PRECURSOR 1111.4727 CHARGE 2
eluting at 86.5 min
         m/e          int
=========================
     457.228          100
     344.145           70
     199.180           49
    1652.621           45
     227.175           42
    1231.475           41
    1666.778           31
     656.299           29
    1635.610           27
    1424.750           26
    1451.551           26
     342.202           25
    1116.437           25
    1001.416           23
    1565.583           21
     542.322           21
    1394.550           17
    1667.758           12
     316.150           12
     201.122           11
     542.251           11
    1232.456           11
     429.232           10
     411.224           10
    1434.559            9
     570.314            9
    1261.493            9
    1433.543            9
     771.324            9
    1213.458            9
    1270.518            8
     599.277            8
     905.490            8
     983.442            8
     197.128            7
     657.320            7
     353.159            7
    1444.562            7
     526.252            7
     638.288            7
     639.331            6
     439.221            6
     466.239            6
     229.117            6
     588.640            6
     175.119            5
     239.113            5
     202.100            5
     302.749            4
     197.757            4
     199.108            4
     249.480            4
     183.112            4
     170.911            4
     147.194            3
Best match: LLDDISNGYDDTEDGGHTLGD (very strong)
PTMs: none; Formula: C91H136N24O41; Matched intensity: 73%; Cleavages seen: 13 of 20; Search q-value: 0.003; Protein match: Microtubule-associated protein 1B (Map1b, P15205); Location: 1976-1996; Taxon: Rattus norvegicus; Order not shown by the fragments: G8-Y9, T12-E13, H17-D21
Ion assignments: 457.228 b4, 344.145 int(LDD), 199.180 a2, 1652.621 y16, 227.175 b2, 1231.475 y12, 656.299 y7, 1635.610 y16-NH3, 1451.551 y14, 342.202 b3, 1116.437 y11, 1001.416 y10, 1565.583 y15, 316.150 int(DIS), 201.122 int(IS), 542.251 y5, 429.232 a4, 1434.559 y14-H2O isotope, 570.314 b5, 1433.543 y14-H2O, 771.324 y8, 1213.458 y12-H2O, 599.277 y6, 638.288 y7-H2O, 639.331 b6-H2O, 439.221 b4-H2O, 229.117 int(LD), 239.113 int(HT), 183.112 int(IS-H2O)

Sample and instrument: Source species: Rattus norvegicus. Experimental condition: material: beta cell line (insulinoma cells); extract: anti-FLAG co-immunoprecipitate, on-bead tryptic digest. Digestion protease: trypsin. The measurements used Q Exactive as the mass spectrometer and HCD for fragmentation.